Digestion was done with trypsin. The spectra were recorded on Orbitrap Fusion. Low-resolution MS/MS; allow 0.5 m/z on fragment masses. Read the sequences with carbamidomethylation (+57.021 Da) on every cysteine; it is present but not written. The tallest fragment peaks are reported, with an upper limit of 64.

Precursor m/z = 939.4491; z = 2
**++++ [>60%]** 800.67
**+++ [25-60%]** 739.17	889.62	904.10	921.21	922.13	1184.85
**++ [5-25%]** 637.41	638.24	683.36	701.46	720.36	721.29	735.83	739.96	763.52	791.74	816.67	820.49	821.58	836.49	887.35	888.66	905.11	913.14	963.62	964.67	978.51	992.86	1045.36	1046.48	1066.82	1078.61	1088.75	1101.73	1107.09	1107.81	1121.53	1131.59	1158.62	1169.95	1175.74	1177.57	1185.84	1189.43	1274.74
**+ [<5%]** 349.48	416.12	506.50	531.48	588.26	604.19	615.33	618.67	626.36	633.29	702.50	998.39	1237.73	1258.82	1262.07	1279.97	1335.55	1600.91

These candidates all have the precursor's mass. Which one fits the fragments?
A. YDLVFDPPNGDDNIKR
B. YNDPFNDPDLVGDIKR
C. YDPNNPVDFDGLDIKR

Selected: C, YDPNNPVDFDGLDIKR. The number of matched b and y ions is 3 for A, 9 for B and 11 for C.

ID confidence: probable, 90%
Labelled peaks: 531.48 -> y4, 816.67 -> y7 +DGL, 963.62 -> y8 +F, 1078.61 -> y9 +D, 1274.74 -> y11 +PV, 604.19 -> b5, 1177.57 -> b10, 791.74 -> y14-H2O++, 683.36 -> b6-H2O, 1045.36 -> b9-NH3, 701.46 -> y6 or b6, 800.67 -> y14++ or b7, 964.67 -> y8 isotope, 1046.48 -> b9-NH3 isotope